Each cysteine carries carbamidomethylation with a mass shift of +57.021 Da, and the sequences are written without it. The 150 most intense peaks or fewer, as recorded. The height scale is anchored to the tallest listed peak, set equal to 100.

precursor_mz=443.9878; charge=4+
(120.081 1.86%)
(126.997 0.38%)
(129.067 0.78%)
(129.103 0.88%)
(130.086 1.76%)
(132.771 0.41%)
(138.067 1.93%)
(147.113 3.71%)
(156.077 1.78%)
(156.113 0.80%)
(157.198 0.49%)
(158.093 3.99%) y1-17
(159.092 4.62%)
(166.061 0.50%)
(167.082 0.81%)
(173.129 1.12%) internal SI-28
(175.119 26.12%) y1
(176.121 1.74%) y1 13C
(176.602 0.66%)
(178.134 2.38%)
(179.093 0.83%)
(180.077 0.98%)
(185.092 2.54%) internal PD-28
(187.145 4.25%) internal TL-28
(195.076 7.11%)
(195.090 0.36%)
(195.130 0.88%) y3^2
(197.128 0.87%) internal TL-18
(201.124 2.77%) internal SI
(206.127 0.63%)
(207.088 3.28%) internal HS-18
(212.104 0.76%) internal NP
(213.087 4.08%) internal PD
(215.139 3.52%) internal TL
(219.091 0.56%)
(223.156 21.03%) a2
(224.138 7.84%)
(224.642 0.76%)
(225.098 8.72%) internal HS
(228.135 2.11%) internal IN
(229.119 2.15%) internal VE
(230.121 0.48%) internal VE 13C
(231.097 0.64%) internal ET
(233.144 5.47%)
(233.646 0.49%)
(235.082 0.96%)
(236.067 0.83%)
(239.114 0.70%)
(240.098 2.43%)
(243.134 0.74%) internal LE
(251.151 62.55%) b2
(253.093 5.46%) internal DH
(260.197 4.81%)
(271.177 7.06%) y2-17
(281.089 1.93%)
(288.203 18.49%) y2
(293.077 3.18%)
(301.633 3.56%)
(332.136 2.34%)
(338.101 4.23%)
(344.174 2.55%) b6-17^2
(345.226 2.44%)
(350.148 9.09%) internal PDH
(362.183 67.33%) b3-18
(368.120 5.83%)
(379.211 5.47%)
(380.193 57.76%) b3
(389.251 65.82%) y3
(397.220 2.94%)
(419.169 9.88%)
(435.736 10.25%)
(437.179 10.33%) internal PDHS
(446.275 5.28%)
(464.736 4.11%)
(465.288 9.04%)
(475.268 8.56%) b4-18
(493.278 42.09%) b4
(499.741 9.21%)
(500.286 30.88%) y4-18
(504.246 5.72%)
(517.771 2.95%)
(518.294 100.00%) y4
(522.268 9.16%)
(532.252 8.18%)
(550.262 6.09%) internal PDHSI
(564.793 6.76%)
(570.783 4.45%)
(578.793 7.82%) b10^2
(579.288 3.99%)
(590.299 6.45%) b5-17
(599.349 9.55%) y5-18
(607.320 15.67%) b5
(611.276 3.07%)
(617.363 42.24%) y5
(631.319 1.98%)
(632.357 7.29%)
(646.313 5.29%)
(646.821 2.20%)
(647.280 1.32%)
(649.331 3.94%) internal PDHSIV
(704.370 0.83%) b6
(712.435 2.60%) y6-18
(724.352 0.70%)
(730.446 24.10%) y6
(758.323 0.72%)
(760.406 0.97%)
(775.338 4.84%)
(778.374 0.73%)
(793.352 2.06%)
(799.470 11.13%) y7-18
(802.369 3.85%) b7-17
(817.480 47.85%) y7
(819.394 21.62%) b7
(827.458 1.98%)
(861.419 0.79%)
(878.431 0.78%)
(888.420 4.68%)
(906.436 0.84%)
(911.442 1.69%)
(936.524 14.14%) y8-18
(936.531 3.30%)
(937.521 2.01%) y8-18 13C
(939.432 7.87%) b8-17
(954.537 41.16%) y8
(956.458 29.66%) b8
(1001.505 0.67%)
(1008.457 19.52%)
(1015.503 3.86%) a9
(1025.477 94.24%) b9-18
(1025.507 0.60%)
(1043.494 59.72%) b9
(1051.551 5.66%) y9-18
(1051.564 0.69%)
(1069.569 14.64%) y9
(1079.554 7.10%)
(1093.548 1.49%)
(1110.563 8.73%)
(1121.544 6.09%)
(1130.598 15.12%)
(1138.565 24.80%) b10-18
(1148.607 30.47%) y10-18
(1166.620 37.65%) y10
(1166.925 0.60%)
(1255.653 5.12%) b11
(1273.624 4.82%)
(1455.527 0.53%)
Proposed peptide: HLEINPDHSIVETLR
Match confidence: near certain
Mods: none; Formula: C77H125N23O25; Precursor mass error: +0.2 ppm; Intensity explained: 80%; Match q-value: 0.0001; Observed mass: 1771.922 Da; Order taken from the database: H1-L2

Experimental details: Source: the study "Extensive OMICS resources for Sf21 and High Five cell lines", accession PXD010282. The study's record names Spodoptera frugiperda and Trichoplusia ni. Sample details: strain: High Five; material: cells; extract: tryptic peptides, high pH reversed-phase prefractionated; method: MaxQuant Andromeda peak list, HCD FTMS. Enzyme used for proteolysis: trypsin. These are deconvoluted peaks, so an ion of higher charge, the precursor included, can appear at its 1+ m/z.